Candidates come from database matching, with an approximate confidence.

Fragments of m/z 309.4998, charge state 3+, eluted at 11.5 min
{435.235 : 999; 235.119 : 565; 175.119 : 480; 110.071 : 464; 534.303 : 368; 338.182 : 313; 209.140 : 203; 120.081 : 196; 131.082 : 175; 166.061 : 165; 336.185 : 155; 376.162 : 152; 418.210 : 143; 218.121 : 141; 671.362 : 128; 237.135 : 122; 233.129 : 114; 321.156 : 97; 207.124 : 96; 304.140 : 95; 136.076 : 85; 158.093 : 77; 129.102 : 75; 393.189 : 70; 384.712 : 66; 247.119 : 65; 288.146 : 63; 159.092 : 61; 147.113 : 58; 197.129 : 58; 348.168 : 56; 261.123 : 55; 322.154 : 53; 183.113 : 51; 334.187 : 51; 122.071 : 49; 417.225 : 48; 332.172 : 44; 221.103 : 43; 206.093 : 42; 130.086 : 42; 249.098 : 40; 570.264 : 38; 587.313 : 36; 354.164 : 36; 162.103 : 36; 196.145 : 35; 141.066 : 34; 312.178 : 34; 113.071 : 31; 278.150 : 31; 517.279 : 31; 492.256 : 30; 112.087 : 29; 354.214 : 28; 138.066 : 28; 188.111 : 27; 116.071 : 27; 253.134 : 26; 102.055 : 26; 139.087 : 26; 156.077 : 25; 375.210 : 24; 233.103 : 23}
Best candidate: [+57.0215]-TPHVPYR
Estimated confidence: good
Alternative assignments: none
Elemental formula: C42H63N13O11
Monoisotopic mass: 925.4770 Da
Precursor mass error: +0.6 ppm
Matched intensity: 73%
Cleavages seen: 6 of 6
From protein: Kinesin-like protein KIF11 (KIF11, P52732)
Position in protein: 306-312
Species: Homo sapiens
Precursor neutral mass: 925.478 Da
Assigned peaks:
* 175.119 = y1
* 338.182 = y2
* 435.235 = y3
* 218.121 = y3++
* 534.303 = y4
* 671.362 = y5
* 336.185 = y5++
* 384.712 = y6++
* 393.189 = b3
* 492.256 = b4
* 158.093 = y1-NH3
* 321.156 = y2-NH3
* 417.225 = y3-H2O
* 418.210 = y3-NH3
* 517.279 = y4-NH3
* 131.082 = a1
* 197.129 = internal-VP
* 207.124 = internal-PH-CO
* 209.140 = internal-HV-CO
* 233.129 = internal-PY-CO
* 235.119 = internal-PH
* 237.135 = internal-HV
* 261.123 = internal-PY
* 334.187 = internal-PHV
* 110.071 = immonium H
* 112.087 = immonium R-NH3
* 136.076 = immonium Y

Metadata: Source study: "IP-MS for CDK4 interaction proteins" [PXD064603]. The sample is from Homo sapiens. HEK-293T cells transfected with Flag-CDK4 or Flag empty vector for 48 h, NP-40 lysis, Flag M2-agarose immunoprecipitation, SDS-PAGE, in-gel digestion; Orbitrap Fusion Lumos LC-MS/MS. Sample conditions: strain: HEK-293T; material: cells; genotype: Flag empty vector; treatment: anti-Flag immunoprecipitation; time: 48 h after transfection; extract: Flag M2-agarose pull-down, SDS-PAGE. The peptides result from digestion with trypsin. Fragment spectra were generated by HCD and measured on Orbitrap Fusion Lumos.